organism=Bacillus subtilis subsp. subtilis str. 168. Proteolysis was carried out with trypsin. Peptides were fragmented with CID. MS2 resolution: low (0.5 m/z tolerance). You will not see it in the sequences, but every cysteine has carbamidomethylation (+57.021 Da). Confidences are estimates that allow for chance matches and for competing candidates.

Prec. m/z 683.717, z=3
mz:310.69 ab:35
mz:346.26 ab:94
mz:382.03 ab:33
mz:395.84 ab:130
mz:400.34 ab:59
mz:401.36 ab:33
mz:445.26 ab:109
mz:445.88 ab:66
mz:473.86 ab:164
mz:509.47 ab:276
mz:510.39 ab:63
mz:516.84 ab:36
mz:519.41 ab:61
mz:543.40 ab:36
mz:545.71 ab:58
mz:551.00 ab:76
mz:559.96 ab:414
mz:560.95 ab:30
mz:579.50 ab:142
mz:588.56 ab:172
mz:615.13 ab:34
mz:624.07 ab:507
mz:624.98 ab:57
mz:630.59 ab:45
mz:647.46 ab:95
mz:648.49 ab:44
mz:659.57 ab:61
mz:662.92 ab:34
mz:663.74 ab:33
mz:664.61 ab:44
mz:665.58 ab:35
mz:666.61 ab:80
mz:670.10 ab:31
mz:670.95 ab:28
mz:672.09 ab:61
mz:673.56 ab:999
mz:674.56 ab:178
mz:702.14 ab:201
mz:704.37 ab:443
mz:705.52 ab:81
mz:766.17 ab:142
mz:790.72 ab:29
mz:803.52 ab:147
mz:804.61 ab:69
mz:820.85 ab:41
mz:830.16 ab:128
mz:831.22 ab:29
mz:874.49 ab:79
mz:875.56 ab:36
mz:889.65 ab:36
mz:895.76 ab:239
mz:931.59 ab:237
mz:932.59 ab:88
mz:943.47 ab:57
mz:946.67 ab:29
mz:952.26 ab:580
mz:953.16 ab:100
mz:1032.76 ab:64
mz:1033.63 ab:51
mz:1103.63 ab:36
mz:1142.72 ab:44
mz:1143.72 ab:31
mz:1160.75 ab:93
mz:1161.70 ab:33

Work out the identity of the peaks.
y4 (519.41) | y5 (647.46) | y6 (704.37) | y7 (803.52) | y8 (874.49) | y9 (931.59) | y10 (1032.76) | y10(2+) (516.84) | y11 (1103.63) | y12 (1160.75) | b7(2+) (346.26) | b8(2+) (395.84) | b9 (889.65) | b9(2+) (445.26) | b10 (946.67) | b10(2+) (473.86) | b11(2+) (509.47) | b12(2+) (559.96) | b13(2+) (588.56) | b14(2+) (624.07) | b15(2+) (673.56) | b16(2+) (702.14) | b17(2+) (766.17) | b18(2+) (830.16) | b19(2+) (895.76) | b20(2+) (952.26) | b13-H2O(2+) (579.50) | y5 13C (648.49) | y6 13C (705.52) | y7 13C (804.61) | y8 13C (875.56) | y9 13C (932.59) | y10 13C (1033.63) | y12 13C (1161.70)

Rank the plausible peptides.
  GRGLHVAVVGATGAVGQQMLK (0.99)

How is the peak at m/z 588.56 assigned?
Ion: b13(2+). m/z: 588.56. Corresponds to the first 13 residues (GRGLHVAVVGATG), charge 2+.

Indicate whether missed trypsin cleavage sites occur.
1 altogether: after R2.